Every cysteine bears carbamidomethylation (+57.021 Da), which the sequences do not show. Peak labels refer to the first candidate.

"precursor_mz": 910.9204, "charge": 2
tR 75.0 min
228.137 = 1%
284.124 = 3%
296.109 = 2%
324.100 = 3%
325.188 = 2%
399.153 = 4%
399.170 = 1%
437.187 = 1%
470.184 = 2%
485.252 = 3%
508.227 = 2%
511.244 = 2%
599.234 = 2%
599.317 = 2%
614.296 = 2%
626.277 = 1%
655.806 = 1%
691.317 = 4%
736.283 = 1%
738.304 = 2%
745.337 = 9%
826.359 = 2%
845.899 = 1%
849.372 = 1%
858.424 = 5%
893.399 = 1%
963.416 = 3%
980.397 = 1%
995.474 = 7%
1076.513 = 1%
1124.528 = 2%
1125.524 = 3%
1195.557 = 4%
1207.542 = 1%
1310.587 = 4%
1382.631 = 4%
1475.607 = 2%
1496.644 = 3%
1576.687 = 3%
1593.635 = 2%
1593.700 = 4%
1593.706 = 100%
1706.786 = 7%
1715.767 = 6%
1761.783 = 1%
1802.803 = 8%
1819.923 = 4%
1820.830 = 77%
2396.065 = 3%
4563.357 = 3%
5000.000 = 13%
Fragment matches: 485.25 -> y3, 614.30 -> y4, 745.34 -> y5, 858.42 -> y6, 995.47 -> y7, 1124.53 -> y8, 1195.56 -> y9, 1310.59 -> y10, 655.81 -> y10^2, 691.32 -> y11^2, 1496.64 -> y12, 1593.70 -> y13, 1706.79 -> y14, 228.14 -> b2, 325.19 -> b3, 511.24 -> b5, 626.28 -> b6, 826.36 -> b8, 963.42 -> b9, 1076.51 -> b10, 1207.54 -> b11, 1576.69 -> y13-NH3, 1820.83 -> precursor, 284.12 -> internal PDA, 399.15 -> internal PDAD, 599.23 -> internal PDADAE
Likeliest peptide: NLPDADAEHLMEYFR
Match confidence: very high, 99%
Also possible: -
Mods: none | Calculated mass: 1819.8199 Da | Precursor error: +3.5 ppm | Share of listed intensity explained: 48% | Backbone bonds with an ion: 12 of 14 | Observed mass: 1819.826 Da | Order not shown by the fragments: Y13-R15

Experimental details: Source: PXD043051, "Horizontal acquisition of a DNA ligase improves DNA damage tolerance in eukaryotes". Sample species: Adineta vaga. Experimental condition: material: whole animal soluble protein extract. The digest was prepared with trypsin. Measured on timsTOF Pro.